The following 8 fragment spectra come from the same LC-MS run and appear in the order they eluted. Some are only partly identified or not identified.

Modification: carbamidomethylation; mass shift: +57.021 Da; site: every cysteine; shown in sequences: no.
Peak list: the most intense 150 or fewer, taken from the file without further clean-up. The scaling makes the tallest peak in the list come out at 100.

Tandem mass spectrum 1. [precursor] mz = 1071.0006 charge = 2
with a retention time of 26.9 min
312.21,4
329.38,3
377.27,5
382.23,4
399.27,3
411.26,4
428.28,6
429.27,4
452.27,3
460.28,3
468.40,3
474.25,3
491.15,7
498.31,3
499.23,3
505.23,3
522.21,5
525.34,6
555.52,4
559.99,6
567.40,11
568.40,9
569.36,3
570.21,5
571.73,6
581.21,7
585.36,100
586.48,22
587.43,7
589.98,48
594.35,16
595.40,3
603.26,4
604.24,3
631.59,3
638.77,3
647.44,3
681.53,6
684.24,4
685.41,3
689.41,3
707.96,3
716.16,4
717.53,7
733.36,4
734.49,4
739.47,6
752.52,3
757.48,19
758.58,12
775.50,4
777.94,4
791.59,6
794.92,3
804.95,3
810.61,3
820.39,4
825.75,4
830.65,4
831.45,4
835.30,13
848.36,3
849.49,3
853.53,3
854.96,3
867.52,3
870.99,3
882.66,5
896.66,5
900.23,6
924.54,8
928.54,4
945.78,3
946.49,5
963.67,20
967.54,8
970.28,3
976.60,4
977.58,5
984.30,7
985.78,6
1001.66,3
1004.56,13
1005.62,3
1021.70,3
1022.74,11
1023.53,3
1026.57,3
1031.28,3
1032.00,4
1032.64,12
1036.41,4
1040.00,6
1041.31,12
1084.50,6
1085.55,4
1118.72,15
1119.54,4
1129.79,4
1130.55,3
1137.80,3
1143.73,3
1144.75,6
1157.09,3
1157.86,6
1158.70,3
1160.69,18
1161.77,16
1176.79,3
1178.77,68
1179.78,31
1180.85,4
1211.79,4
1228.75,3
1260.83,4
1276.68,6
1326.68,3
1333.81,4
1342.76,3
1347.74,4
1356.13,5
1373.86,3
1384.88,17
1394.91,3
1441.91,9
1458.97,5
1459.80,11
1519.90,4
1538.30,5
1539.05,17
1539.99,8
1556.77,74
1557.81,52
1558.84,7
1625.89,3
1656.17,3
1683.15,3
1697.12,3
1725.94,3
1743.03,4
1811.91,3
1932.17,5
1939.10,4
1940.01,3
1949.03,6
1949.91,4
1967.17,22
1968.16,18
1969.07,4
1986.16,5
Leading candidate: MVLENFGGDGHARGDSVSHR, 99%
Error: -0.1 ppm; Bonds covered: 11 of 19; Order taken from the database: M1-E4, N5-G7, G8-D9, G10-A12
Matched peaks:
| m/z | ion |
|---|---|
| 312.21 | y(2)+ |
| 399.27 | y(3)+ |
| 498.31 | y(4)+ |
| 585.36 | y(5)+ |
| 757.48 | y(7)+ |
| 1178.77 | y(11)+ |
| 589.98 | y(11)++ |
| 835.30 | y(16)++ |
| 791.59 | b(7)+ |
| 963.67 | b(9)+ |
| 1228.75 | b(12)+ |
| 1384.88 | b(13)+ |
| 1441.91 | b(14)+ |
| 1556.77 | b(15)+ |
| 1743.03 | b(17)+ |
| 1967.17 | b(19)+ |
| 567.40 | y(5)-H2O+ |
| 739.47 | y(7)-H2O+ |
| 896.66 | y(8)-NH3+ |
| 967.54 | y(9)-NH3+ |
| 1160.69 | y(11)-H2O+ |
| 1333.81 | y(13)-NH3+ |
| 717.53 | b(6)-NH3+ |
| 830.65 | b(8)-H2O+ |
| 831.45 | b(8)-NH3+ |
| 946.49 | b(9)-NH3+ |
| 1625.89 | b(16)-H2O+ |
| 1725.94 | b(17)-NH3+ |
| 1811.91 | b(18)-H2O+ |
| 1949.03 | b(19)-H2O+ |
| 586.48 | y(5)+ M+1 |
| 758.58 | y(7)+ M+1 |
| 1161.77 | y(11)-H2O+ M+1 |
| 1179.78 | y(11)+ M+1 |
| 1557.81 | b(15)+ M+1 |
| 1968.16 | b(19)+ M+1 |

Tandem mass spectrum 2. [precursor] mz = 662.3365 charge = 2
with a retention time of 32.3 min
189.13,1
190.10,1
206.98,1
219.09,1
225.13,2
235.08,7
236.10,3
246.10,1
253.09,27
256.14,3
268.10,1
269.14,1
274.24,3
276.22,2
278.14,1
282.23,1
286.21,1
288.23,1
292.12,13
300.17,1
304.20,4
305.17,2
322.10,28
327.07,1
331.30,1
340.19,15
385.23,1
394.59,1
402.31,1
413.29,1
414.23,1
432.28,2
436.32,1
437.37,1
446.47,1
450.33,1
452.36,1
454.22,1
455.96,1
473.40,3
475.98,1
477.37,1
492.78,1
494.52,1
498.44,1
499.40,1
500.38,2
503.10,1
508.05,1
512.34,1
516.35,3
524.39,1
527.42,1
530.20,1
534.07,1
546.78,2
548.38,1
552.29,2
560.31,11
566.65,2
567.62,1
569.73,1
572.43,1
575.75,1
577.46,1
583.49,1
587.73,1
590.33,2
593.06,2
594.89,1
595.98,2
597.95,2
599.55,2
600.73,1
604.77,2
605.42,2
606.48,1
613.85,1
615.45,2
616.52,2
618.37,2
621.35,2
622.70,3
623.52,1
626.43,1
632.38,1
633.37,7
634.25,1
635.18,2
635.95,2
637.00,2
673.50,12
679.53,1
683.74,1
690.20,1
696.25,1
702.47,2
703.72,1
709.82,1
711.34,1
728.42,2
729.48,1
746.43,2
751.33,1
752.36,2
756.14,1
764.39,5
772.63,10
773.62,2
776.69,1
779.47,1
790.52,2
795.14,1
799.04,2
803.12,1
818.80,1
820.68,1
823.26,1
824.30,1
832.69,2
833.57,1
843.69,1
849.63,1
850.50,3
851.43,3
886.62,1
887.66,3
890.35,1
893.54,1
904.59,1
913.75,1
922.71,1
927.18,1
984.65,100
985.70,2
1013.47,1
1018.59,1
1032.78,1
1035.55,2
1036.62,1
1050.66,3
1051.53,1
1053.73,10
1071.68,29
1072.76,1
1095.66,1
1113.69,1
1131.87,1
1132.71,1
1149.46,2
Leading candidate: DHSPDVLSAQVR, 99%
Error: +0.4 ppm; Bonds covered: 8 of 11; Order taken from the database: D1-H2, A9-Q10, V11-R12
Matched peaks:
| m/z | ion |
|---|---|
| 274.24 | y(2)+ |
| 473.40 | y(4)+ |
| 560.31 | y(5)+ |
| 673.50 | y(6)+ |
| 772.63 | y(7)+ |
| 887.66 | y(8)+ |
| 984.65 | y(9)+ |
| 1071.68 | y(10)+ |
| 253.09 | b(2)+ |
| 340.19 | b(3)+ |
| 552.29 | b(5)+ |
| 764.39 | b(7)+ |
| 851.43 | b(8)+ |
| 1050.66 | b(10)+ |
| 1053.73 | y(10)-H2O+ |
| 235.08 | b(2)-H2O+ |
| 322.10 | b(3)-H2O+ |
| 633.37 | b(6)-H2O+ |
| 746.43 | b(7)-H2O+ |
| 225.13 | a(2)+ |
| 634.25 | b(6)-H2O+ M+1 |
| 773.62 | y(7)+ M+1 |
| 985.70 | y(9)+ M+1 |
| 1051.53 | b(10)+ M+1 |
| 1072.76 | y(10)+ M+1 |

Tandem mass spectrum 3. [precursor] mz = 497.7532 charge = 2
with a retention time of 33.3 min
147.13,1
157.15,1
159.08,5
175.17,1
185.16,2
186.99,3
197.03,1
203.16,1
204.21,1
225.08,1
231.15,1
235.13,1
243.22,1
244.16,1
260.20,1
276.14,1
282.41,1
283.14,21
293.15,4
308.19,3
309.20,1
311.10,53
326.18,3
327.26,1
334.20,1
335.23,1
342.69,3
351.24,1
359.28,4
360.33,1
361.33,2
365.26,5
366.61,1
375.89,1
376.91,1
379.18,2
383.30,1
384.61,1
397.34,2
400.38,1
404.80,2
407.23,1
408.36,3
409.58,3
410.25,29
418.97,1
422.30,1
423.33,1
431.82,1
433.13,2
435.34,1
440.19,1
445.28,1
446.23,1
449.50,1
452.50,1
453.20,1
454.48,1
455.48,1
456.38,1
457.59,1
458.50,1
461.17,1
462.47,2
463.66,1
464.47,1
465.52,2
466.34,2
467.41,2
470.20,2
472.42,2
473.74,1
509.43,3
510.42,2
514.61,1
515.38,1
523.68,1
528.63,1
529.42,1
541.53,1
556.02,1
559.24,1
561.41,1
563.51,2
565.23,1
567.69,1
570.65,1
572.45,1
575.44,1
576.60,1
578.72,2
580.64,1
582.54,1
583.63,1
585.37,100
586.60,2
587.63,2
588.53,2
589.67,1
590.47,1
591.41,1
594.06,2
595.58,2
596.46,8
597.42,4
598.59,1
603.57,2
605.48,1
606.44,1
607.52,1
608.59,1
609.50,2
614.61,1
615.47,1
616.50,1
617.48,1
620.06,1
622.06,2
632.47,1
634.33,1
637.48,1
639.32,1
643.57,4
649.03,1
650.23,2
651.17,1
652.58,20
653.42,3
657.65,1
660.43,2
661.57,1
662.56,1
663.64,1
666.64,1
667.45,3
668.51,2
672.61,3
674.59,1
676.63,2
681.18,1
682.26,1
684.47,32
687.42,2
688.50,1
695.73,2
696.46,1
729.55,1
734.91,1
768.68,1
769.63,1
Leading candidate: YFVPPSER, 60%
Matched peaks:
| m/z | ion |
|---|---|
| 585.37 | y(5)+ |
| 684.47 | y(6)+ |
| 342.69 | y(6)++ |
| 311.10 | b(2)+ |
| 410.25 | b(3)+ |
| 470.20 | y(4)-H2O+ |
| 667.45 | y(6)-NH3+ |
| 283.14 | a(2)+ |
| 668.51 | y(6)-NH3+ M+1 |

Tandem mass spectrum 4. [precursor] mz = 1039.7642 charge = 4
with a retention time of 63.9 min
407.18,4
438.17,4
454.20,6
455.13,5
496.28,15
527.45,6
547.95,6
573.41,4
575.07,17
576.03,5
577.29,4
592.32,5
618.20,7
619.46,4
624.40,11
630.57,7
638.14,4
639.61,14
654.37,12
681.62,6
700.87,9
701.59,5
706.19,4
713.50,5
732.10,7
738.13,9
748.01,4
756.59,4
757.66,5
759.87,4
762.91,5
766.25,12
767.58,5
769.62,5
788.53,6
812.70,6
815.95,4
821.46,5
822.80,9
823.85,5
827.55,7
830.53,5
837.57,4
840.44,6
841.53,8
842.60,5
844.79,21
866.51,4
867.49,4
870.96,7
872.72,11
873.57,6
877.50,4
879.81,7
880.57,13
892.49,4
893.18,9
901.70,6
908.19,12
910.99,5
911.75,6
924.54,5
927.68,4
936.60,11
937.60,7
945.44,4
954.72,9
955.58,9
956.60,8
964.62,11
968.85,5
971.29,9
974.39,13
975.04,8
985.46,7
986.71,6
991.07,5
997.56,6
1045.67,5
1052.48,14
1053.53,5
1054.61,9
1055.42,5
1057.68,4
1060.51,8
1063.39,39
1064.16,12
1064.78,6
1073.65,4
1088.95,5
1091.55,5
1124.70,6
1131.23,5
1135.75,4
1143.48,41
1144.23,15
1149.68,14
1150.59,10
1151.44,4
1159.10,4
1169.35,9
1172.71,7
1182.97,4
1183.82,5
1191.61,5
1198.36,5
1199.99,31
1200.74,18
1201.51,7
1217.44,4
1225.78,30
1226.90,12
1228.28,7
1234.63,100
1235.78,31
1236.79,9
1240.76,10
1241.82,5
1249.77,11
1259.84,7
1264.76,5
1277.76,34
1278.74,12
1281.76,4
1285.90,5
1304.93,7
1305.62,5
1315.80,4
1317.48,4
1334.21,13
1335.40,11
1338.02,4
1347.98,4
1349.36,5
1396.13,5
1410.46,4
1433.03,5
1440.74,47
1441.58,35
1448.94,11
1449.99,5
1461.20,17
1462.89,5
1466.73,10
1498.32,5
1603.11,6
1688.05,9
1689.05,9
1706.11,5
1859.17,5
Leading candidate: KPPDADGCLHADPDLGVLCPTGCQLQDTLVKQERPVR, 90%
Error: -0.5 ppm; Bonds covered: 13 of 36; Order taken from the database: K1-D4, A5-D6, G7-C8, L9-H10, A11-D12, P13-D14, L15-V17, P20-G22, C23-D27, L29-E33, R34-R37
Matched peaks:
| m/z | ion |
|---|---|
| 527.45 | y(4)+ |
| 1124.70 | y(9)+ |
| 1225.78 | y(10)+ |
| 1063.39 | y(18)++ |
| 1143.48 | y(19)++ |
| 1199.99 | y(20)++ |
| 1334.21 | y(23)++ |
| 1440.74 | y(25)++ |
| 438.17 | b(4)+ |
| 624.40 | b(6)+ |
| 841.53 | b(8)+ |
| 1091.55 | b(10)+ |
| 639.61 | b(12)++ |
| 936.60 | b(18)++ |
| 1144.23 | b(22)++ |
| 1277.76 | y(22)++ or b(12)+ |
| 842.60 | b(8)+ M+1 |
| 1226.90 | y(10)+ M+1 |

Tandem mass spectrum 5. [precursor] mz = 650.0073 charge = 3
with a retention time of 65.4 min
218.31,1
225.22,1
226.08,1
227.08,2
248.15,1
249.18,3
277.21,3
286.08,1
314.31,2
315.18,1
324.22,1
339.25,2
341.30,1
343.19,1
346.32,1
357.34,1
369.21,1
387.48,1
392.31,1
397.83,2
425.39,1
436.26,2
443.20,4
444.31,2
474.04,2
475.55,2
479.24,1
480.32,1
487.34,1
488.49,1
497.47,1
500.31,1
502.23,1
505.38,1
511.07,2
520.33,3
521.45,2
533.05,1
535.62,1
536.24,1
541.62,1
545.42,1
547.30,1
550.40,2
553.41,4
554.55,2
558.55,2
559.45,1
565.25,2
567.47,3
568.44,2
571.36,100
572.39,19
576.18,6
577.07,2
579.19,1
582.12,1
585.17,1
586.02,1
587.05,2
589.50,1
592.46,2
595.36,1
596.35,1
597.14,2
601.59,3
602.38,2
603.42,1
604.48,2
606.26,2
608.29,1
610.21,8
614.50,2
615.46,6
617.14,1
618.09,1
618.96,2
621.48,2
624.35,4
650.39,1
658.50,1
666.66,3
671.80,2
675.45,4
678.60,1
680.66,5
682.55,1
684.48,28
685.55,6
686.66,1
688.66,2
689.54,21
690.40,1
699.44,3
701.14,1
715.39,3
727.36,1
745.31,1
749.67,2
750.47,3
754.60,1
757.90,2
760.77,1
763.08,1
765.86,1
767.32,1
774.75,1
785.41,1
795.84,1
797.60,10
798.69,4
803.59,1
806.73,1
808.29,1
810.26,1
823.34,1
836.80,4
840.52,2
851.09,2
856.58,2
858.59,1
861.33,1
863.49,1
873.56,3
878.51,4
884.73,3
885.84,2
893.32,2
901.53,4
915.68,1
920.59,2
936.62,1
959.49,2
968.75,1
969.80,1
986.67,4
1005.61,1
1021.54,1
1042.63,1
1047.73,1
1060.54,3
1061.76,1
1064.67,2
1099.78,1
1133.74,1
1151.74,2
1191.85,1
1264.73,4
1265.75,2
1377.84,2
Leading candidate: YLDKTEQWSLLPPETK, 99%
Error: +0.6 ppm; Bonds covered: 8 of 15; Order taken from the database: Y1-L2, D3-K4, T5-E6, W8-S9, P12-T15
Matched peaks:
| m/z | ion |
|---|---|
| 571.36 | y(5)+ |
| 684.48 | y(6)+ |
| 797.60 | y(7)+ |
| 836.80 | y(14)++ |
| 277.21 | b(2)+ |
| 520.33 | b(4)+ |
| 750.47 | b(6)+ |
| 878.51 | b(7)+ |
| 1264.73 | b(10)+ |
| 689.54 | b(11)++ |
| 901.53 | b(15)++ |
| 553.41 | y(5)-H2O+ |
| 567.47 | b(9)-H2O++ |
| 249.18 | a(2)+ |
| 554.55 | y(5)-H2O+ M+1 |
| 572.39 | y(5)+ M+1 |
| 685.55 | y(6)+ M+1 |
| 798.69 | y(7)+ M+1 |
| 1265.75 | b(10)+ M+1 |

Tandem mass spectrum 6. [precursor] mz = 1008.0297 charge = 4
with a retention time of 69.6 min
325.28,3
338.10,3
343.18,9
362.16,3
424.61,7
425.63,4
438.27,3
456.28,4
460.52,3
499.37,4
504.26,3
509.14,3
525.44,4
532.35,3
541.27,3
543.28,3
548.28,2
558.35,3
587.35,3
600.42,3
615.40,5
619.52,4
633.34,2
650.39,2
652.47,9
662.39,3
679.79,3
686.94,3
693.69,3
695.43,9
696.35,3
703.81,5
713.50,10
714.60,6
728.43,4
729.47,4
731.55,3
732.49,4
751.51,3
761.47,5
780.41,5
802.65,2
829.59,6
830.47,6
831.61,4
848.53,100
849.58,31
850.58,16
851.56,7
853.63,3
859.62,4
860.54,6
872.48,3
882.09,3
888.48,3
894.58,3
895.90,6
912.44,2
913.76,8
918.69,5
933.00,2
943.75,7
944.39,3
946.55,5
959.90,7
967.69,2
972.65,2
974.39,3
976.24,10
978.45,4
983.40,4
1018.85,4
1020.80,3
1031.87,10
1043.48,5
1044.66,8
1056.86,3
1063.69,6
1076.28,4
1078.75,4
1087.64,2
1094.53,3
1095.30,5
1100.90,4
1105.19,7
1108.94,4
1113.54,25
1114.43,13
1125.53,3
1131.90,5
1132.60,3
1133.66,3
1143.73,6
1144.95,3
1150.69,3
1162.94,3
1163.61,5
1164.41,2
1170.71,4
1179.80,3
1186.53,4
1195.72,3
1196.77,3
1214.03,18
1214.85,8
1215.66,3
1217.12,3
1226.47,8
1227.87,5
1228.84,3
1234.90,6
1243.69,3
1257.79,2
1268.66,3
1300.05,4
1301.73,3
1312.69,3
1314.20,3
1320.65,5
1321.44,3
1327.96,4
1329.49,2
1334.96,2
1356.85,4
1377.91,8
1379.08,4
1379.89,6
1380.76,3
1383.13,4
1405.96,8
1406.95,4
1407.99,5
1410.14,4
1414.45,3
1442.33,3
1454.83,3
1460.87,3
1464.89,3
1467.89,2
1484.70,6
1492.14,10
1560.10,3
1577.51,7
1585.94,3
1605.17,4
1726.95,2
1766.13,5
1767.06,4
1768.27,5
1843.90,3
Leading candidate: STATISGLKPGVDYTITVYAVTGRGDSPASSKPVSINYR, 90%
Error: +1.0 ppm; Bonds covered: 12 of 38; Order taken from the database: S1-L8, P10-D13, Y14-T15, I16-V18, A20-D26, S27-A29, S31-K32, S35-R39
Matched peaks:
| m/z | ion |
|---|---|
| 652.47 | y(5)+ |
| 751.51 | y(6)+ |
| 848.53 | y(7)+ |
| 1063.69 | y(9)+ |
| 1150.69 | y(10)+ |
| 1405.96 | y(13)+ |
| 1031.87 | y(20)++ |
| 1113.54 | y(21)++ |
| 731.55 | b(8)+ |
| 859.62 | b(9)+ |
| 1227.87 | b(13)+ |
| 1492.14 | b(15)+ |
| 343.18 | b(4)-H2O+ |
| 713.50 | b(8)-H2O+ |
| 849.58 | y(7)+ M+1 |
| 1228.84 | b(13)+ M+1 |
| 1406.95 | y(13)+ M+1 |

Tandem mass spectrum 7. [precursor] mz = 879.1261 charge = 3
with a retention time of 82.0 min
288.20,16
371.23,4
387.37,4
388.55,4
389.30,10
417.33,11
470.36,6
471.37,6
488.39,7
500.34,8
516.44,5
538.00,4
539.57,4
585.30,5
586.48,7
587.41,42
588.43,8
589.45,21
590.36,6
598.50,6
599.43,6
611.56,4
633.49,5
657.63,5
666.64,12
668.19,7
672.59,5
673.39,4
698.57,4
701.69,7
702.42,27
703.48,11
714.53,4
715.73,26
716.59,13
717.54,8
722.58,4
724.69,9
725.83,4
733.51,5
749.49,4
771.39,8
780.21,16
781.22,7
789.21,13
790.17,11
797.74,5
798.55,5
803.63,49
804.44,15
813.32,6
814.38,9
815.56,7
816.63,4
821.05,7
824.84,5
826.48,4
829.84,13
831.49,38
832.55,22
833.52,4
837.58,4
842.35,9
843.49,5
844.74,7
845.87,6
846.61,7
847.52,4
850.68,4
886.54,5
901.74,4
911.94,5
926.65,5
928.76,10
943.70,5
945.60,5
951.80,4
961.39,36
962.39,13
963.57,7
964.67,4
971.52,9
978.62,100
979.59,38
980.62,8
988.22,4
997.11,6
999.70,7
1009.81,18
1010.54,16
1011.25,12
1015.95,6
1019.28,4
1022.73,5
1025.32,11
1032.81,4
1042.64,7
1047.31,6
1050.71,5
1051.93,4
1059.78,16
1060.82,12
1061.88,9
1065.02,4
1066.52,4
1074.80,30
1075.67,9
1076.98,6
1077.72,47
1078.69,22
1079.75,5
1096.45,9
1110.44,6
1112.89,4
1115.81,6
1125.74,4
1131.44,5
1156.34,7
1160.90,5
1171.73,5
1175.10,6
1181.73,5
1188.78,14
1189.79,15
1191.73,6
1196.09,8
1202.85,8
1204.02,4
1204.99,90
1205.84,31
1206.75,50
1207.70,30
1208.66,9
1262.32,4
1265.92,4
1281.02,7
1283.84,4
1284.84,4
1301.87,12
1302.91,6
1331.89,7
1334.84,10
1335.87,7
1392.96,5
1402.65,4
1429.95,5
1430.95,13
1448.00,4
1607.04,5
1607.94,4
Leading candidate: NLPYKVTQDELKEVFEDAVEIR, 99%
Error: +0.9 ppm; Bonds covered: 16 of 21; Order taken from the database: N1-L2, P3-Y4, T7-D9, I21-R22
Matched peaks:
| m/z | ion |
|---|---|
| 288.20 | y(2)+ |
| 417.33 | y(3)+ |
| 516.44 | y(4)+ |
| 587.41 | y(5)+ |
| 702.42 | y(6)+ |
| 831.49 | y(7)+ |
| 978.62 | y(8)+ |
| 1077.72 | y(9)+ |
| 1206.75 | y(10)+ |
| 1334.84 | y(11)+ |
| 1448.00 | y(12)+ |
| 724.69 | y(12)++ |
| 789.21 | y(13)++ |
| 961.39 | y(16)++ |
| 1010.54 | y(17)++ |
| 1074.80 | y(18)++ |
| 1204.99 | y(20)++ |
| 803.63 | y(20)+++ |
| 488.39 | b(4)+ |
| 1059.78 | b(9)+ |
| 1188.78 | b(10)+ |
| 1301.87 | b(11)+ |
| 829.84 | b(14)++ |
| 1025.32 | b(17)++ |
| 1189.79 | y(10)-NH3+ |
| 780.21 | b(13)++ or y(13)-H2O++ |
| 588.43 | y(5)+ M+1 |
| 703.48 | y(6)+ M+1 |
| 832.55 | y(7)+ M+1 |
| 979.59 | y(8)+ M+1 |
| 1078.69 | y(9)+ M+1 |
| 1207.70 | y(10)+ M+1 |
| 1302.91 | b(11)+ M+1 |
| 1335.87 | y(11)+ M+1 |

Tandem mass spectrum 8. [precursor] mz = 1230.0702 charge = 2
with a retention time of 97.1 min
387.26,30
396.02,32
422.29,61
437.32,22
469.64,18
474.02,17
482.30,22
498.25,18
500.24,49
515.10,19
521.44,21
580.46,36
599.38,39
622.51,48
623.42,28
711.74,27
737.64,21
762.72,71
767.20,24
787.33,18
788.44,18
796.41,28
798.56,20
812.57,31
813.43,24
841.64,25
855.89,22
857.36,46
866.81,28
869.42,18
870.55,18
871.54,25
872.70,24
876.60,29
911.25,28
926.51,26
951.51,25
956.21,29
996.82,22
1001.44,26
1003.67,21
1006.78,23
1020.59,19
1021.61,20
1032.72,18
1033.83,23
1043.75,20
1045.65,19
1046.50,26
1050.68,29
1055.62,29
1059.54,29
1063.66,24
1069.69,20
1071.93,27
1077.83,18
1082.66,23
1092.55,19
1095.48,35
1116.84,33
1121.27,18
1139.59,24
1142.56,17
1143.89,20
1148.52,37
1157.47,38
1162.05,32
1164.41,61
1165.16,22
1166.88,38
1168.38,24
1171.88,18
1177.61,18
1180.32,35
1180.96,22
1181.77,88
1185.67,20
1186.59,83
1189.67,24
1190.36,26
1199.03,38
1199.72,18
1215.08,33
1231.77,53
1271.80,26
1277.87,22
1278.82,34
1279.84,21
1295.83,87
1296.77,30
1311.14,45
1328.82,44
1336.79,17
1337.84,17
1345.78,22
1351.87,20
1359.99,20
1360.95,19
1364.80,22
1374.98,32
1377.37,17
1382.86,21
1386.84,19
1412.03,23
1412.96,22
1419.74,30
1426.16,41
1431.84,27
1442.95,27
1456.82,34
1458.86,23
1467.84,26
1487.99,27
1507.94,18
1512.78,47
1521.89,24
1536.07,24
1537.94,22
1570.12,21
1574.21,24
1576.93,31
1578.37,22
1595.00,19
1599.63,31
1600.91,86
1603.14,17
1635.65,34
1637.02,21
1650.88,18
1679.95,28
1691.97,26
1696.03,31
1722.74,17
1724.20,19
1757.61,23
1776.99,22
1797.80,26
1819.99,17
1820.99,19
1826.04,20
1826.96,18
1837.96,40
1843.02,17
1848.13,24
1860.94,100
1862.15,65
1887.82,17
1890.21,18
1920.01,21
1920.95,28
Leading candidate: (pyro)-QQFLVYCEIDGSGNGWTVFQK, 99%
Error: -0.2 ppm; Bonds covered: 10 of 20; Order taken from the database: Q1-F3, E8-I9, D10-G11, S12-W16, F19-K21
Matched peaks:
| m/z | ion |
|---|---|
| 422.29 | y(3)+ |
| 521.44 | y(4)+ |
| 622.51 | y(5)+ |
| 1295.83 | y(12)+ |
| 1537.94 | y(14)+ |
| 1860.94 | y(16)+ |
| 387.26 | b(3)+ |
| 500.24 | b(4)+ |
| 599.38 | b(5)+ |
| 762.72 | b(6)+ |
| 1164.41 | b(9)+ |
| 1336.79 | b(11)+ |
| 1837.96 | b(16)+ |
| 482.30 | b(4)-H2O+ |
| 1920.95 | b(17)-H2O+ |
| 1296.77 | y(12)+ M+1 |
| 1337.84 | b(11)+ M+1 |

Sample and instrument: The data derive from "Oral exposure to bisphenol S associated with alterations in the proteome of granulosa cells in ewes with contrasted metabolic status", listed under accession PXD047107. The sample analysed here came from Ovis aries. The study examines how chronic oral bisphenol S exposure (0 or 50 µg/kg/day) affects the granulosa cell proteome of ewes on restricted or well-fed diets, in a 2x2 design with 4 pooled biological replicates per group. Sample conditions: strain: Ile-de-France; material: granulosa cells from preovulatory follicles; fraction: gel band 1. The protease used was trypsin. Source instrument: LTQ Orbitrap Velos. Expect fragment mass errors of up to 0.5 m/z.